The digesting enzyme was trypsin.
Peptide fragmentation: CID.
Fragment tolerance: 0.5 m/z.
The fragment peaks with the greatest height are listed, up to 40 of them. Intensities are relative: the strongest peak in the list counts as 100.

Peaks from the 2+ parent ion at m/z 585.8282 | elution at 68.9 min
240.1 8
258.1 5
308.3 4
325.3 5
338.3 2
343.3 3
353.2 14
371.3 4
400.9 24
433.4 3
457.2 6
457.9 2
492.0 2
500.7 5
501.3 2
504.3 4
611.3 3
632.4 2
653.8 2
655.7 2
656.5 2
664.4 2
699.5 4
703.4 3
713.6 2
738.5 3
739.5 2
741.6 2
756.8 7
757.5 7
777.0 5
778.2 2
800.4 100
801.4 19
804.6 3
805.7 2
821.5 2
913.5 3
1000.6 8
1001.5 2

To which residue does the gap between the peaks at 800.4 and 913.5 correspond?
Gap: 113.1 | Match: leucine or isoleucine (L/I) | Residue mass: 113.1

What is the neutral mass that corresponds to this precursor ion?
1169.642 Da. Working: subtract the proton mass 1.00728 from the m/z, then multiply by 2.

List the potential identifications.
{"GISLPAQATGGAK": 0.99}

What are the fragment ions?
y_5: 433.4
y_6: 504.3
y_7: 632.4
y_8: 703.4
y_9: 800.4
y_9²⁺: 400.9
y_10: 913.5
y_10²⁺: 457.2
y_11: 1000.6
b_4: 371.3
b_8: 738.5
b_3-H2O: 240.1
b_4-H2O: 353.2
b_9-H2O: 821.5
a_4: 343.3
b_8 13C: 739.5
y_9 13C: 801.4
y_11 13C: 1001.5

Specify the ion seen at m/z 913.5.
m/z 913.5 is identified as y_10, representing the last 10 residues (LPAQATGGAK), charge 1+.